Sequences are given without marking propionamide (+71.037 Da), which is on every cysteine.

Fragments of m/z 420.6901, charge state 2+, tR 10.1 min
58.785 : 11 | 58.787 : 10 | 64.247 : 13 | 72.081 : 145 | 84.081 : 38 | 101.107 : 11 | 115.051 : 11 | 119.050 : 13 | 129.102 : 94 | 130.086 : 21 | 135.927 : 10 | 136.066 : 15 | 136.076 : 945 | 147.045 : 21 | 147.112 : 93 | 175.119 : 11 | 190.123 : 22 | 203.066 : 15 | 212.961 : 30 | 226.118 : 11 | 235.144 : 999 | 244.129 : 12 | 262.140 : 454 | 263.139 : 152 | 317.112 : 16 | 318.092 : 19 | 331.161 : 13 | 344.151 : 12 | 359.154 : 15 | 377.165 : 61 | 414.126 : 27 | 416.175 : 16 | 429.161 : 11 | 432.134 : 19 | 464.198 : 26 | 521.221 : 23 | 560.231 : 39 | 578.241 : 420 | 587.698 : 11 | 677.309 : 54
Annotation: 147.112 (y1 +K), 262.140 (y2 +D), 377.165 (y3 +N[Deamidated]), 464.198 (y4 +S), 521.221 (y5 +G), 578.241 (y6 +G), 677.309 (y7 +V), 263.139 (b2 +YV), 129.102 (y1-H2O), 130.086 (y1-NH3), 244.129 (y2-H2O), 359.154 (y3-H2O), 560.231 (y6-H2O), 235.144 (a2), 115.051 (internal-GG), 203.066 (internal-SN[Deamidated]), 317.112 (internal-GGSN[Deamidated]), 318.092 (internal-SN[Deamidated]D), 72.081 (Imm-V), 84.081 (Imm-K-NH3), 101.107 (Imm-K), 136.076 (Imm-Y)
First choice: YVGGSN[Deamidated]DK
Est. probability: 99%
Mods: deamidation on N6; Chemical formula: C35H53N9O15; Share of listed intensity explained: 93%; Bond coverage: 7 of 7; Neutral mass: 839.366 Da; Order not shown by the fragments: none

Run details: Biological source: Bos taurus. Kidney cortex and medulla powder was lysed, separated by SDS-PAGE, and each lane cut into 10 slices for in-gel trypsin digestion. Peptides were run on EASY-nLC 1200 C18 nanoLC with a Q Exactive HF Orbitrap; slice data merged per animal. The sample: strain: German Holstein; material: kidney cortex and medulla; medium: total mixed ration, 15% crude protein. The digestion used trypsin. Tandem mass spectra were obtained on Q Exactive HF.